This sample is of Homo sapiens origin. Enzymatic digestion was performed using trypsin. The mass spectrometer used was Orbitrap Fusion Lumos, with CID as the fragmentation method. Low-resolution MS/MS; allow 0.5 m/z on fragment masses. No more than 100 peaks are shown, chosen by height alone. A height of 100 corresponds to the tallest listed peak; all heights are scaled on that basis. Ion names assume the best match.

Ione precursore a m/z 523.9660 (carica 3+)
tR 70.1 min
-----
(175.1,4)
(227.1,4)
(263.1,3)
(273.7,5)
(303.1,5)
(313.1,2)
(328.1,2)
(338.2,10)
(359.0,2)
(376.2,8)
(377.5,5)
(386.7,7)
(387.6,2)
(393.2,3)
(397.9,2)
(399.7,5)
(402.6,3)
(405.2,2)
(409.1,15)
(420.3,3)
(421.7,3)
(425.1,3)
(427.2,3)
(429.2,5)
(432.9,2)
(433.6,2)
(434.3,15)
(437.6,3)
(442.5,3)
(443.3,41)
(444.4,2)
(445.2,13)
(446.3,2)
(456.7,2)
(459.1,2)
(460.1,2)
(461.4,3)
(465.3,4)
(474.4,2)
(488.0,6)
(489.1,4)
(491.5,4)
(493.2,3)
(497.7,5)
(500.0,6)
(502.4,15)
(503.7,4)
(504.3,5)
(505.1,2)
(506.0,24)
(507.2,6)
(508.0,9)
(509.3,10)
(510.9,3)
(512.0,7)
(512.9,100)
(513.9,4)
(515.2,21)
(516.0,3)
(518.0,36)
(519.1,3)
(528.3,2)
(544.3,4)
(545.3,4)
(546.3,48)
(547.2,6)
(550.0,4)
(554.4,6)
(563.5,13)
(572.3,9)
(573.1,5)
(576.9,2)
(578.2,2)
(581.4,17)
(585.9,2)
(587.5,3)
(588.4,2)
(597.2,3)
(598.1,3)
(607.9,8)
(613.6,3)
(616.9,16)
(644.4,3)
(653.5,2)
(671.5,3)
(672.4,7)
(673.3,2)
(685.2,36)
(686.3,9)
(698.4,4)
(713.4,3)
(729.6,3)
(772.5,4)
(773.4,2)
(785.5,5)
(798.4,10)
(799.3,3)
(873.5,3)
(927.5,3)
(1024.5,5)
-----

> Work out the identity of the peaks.
175.1 (y1), 338.2 (y2), 409.1 (y3), 685.2 (y5), 798.4 (y6), 399.7 (y6²⁺), 927.5 (y7), 1024.5 (y8), 512.9 (y8²⁺), 563.5 (y9²⁺), 445.2 (b2), 546.3 (b3), 772.5 (b5), 386.7 (b5²⁺), 443.3 (b6²⁺), 581.4 (b8²⁺), 616.9 (b9²⁺), 698.4 (b10²⁺), 434.3 (b6-H2O²⁺), 572.3 (b8-H2O²⁺), 607.9 (b9-H2O²⁺), 518.0 (prec-H2O³⁺), 446.3 (b2+i), 547.2 (b3+i), 686.3 (y5+i), 773.4 (b5+i), 799.3 (y6+i)

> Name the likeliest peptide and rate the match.
SK[TMT6plex]TPEIYLAYR, probability 0.99